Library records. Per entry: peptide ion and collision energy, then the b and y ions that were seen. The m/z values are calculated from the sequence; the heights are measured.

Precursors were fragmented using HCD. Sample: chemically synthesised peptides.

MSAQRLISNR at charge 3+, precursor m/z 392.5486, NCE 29
175.119	6	y1
219.080	2	b2
376.194	7	y3
379.735	2	y6^2+
443.764	5	y7^2+
479.283	28	y8^2+
489.278	3	y4
522.799	100	y9^2+
602.362	5	y5

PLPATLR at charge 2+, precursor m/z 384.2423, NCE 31
175.119	11	y1
211.144	9	b2
279.174	23	y5^2+
288.203	2	y2
389.251	9	y3
460.288	16	y4
557.341	100	y5
670.425	6	y6

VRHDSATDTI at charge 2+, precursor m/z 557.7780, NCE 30
132.102	14	y1
233.150	35	y2
256.177	4	b2
298.151	7	b5^2+
333.670	12	b6^2+
384.193	11	b7^2+
393.236	5	b3
441.707	100	b8^2+
492.231	70	b9^2+
508.263	15	b4
520.261	4	y5
595.295	5	b5
666.332	29	b6
767.379	19	b7
882.406	56	b8
983.454	16	b9

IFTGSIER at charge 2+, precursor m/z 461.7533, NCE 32
175.119	12	y1
261.160	12	b2
304.162	3	y2
417.246	3	y3
504.278	5	y4
561.299	26	y5
662.347	100	y6
809.415	32	y7

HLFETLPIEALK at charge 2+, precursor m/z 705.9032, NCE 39
147.113	31	y1
251.150	100	b2
260.197	16	y2
331.234	18	y3
398.219	6	b3
419.727	5	b7^2+
460.277	17	y4
527.261	6	b4
628.309	8	b5
670.413	51	y6
741.393	36	b6
884.545	5	y8
1013.588	4	y9
1160.656	12	y10

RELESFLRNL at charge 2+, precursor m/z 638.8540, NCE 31
246.145	15	y2
402.246	9	y3
515.330	9	y4
516.285	100	b8^2+
528.278	34	b4
573.307	34	b9^2+
615.310	26	b5
749.430	43	y6
762.378	78	b6
875.462	60	b7
878.473	18	y7
991.557	40	y8
1120.600	47	y9